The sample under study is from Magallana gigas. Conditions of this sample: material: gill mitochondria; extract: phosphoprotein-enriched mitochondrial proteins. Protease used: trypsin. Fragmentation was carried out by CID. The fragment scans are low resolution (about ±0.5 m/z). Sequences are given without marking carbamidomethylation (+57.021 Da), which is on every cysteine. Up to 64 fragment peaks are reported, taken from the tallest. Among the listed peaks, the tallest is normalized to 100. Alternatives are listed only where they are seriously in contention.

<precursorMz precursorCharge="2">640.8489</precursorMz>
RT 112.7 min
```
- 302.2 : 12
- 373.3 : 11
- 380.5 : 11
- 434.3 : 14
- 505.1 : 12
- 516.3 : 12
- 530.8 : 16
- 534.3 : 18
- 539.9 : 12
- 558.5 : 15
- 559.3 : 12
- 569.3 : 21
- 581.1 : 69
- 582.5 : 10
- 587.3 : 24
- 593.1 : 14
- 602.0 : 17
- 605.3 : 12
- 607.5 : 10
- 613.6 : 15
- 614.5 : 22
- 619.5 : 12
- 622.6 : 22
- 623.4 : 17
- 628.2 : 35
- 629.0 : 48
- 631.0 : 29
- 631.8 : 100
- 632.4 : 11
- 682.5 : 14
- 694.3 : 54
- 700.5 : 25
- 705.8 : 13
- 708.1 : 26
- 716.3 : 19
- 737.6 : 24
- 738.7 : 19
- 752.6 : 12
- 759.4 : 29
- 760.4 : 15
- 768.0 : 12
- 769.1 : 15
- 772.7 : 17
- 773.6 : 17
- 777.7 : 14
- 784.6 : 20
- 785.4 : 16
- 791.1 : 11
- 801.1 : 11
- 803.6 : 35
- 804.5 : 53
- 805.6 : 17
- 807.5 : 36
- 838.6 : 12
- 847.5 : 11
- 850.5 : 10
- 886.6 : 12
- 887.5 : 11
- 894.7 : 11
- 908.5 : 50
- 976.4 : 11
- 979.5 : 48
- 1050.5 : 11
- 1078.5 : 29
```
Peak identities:
y4 434.3
y5 581.1
y6 694.3
y7 807.5
y8 908.5
y9 979.5
y10 1078.5
y10^2 539.9
b3 302.2
b4 373.3
b6 587.3
b7 700.5
b8 847.5
b9 976.4
b6-H2O 569.3
p-H2O^2 631.8
Assignment: MAVATLLFEGTK
ID confidence: 0.99
PTMs: none | Explained intensity: 38% | Bonds covered: 8 of 11 | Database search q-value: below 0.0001 | Observed mass: 1279.683 Da | Residues the ladder does not order: M1-A2, G10-K12